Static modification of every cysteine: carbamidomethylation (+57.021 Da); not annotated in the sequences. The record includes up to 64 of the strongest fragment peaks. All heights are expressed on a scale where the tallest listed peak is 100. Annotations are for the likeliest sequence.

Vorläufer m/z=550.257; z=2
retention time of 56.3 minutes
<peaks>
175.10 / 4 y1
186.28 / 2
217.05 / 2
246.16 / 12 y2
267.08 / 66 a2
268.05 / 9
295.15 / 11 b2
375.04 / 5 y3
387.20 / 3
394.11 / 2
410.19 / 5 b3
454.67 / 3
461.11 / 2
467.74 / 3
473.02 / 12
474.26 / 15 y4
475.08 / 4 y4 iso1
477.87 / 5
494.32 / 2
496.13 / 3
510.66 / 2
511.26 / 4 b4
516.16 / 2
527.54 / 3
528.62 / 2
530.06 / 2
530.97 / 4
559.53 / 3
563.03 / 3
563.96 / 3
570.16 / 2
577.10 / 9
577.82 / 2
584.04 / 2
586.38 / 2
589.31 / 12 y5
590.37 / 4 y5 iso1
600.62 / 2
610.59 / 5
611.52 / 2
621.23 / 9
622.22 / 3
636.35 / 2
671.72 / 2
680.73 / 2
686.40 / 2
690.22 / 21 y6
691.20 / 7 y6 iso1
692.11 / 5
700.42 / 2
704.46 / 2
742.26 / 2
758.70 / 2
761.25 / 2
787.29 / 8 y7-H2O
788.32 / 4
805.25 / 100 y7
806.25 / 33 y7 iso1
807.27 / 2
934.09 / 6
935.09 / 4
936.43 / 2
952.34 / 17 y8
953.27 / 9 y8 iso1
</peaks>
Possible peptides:
* FFDTDVEAR [99%]
Calculated monoisotopic mass: 1098.4982 Da
Explained intensity: 70%
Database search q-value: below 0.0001
Neutral mass: 1098.499 Da
Stretches of unproven order: none

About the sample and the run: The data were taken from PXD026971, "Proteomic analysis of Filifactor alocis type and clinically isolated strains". Species: Filifactor alocis. Conditions of this sample: material: cells; medium: fastidious anaerobe agar; time: 3 days; extract: tryptic digest (PreOmics iST). The digest was prepared with trypsin. Fragment spectra were generated by HCD and measured on Orbitrap Fusion. Fragments were measured at unit resolution, so match them within 0.5 m/z.